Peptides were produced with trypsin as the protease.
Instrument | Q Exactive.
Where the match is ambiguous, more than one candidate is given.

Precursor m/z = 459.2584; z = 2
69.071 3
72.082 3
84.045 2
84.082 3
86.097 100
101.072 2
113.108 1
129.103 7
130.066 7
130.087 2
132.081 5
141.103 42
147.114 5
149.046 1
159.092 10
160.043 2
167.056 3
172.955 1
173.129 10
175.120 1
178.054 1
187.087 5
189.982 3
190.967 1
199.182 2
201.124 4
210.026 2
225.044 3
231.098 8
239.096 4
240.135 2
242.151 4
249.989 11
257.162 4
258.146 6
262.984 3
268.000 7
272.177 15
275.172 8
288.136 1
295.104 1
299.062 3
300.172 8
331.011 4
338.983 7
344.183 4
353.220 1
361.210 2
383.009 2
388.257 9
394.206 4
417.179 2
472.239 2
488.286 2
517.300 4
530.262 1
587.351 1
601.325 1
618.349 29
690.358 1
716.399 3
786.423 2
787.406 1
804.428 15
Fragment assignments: y1 at 147.11, y2 at 275.17, y3 at 388.26, y4 at 517.30, y5 at 618.35, y6 at 804.43, b2 at 300.17, b4 at 530.26, y1-H2O at 129.10, y1-NH3 at 130.09, y2-H2O at 257.16, y2-NH3 at 258.15, y5-NH3 at 601.33, y6-H2O at 786.42, y6-NH3 at 787.41, y6-NH3^2 at 394.21, a2 at 272.18, int(TE) at 231.10, int(LQ) at 242.15, int(WT) at 288.14, int(TEL) at 344.18, int(WTE) at 417.18, int(TELQ) at 472.24, Imm-E-H2O at 84.05, Imm-K-NH3 at 84.08, Imm-L/I at 86.10, Imm-Q at 101.07, Imm-W at 159.09
Peptide: IWTELQK [firm, 99%]
PTMs: none; Backbone bonds with an ion: 6 of 6; Precursor neutral mass: 916.502 Da; Stretches of unproven order: none